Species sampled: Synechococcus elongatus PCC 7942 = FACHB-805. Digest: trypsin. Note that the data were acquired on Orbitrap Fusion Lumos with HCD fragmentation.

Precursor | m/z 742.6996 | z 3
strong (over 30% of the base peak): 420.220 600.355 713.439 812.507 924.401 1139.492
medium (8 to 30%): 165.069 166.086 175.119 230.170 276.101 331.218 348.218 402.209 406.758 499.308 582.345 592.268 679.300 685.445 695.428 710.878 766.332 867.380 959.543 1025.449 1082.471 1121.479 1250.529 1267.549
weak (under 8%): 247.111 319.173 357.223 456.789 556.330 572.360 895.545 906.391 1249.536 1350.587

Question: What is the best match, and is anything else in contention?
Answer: [TMT6plex]-TPATIVM[Oxidation]QGGTGTSSGDTSGR [0.99]

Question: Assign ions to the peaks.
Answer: 175.12 (y1), 319.17 (y3), 420.22 (y4), 592.27 (y6), 679.30 (y7), 766.33 (y8), 867.38 (y9), 924.40 (y10), 1025.45 (y11), 1082.47 (y12), 1139.49 (y13), 1267.55 (y14), 331.22 (b1), 499.31 (b3), 600.36 (b4), 713.44 (b5), 812.51 (b6), 959.54 (b7), 402.21 (y4-H2O), 906.39 (y10-H2O), 1121.48 (y13-H2O), 1249.54 (y14-H2O), 1250.53 (y14-NH3), 1350.59 (y15-CH4SO), 582.35 (b4-H2O), 695.43 (b5-H2O), 895.55 (b7-CH4SO), 572.36 (a4), 685.45 (a5), 247.11 (int(VM[Oxidation])), 276.10 (int(M[Oxidation]Q)), 230.17 (whole tag)

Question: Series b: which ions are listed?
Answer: b1, b3, b4, b5, b6 and b7.

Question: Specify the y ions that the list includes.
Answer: y1, y3, y4, y6, y7, y8, y9, y10, y11, y12, y13 and y14.

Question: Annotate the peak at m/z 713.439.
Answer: Peak m/z 713.439 -> b5: the first 5 residues (TPATI), charge 1+.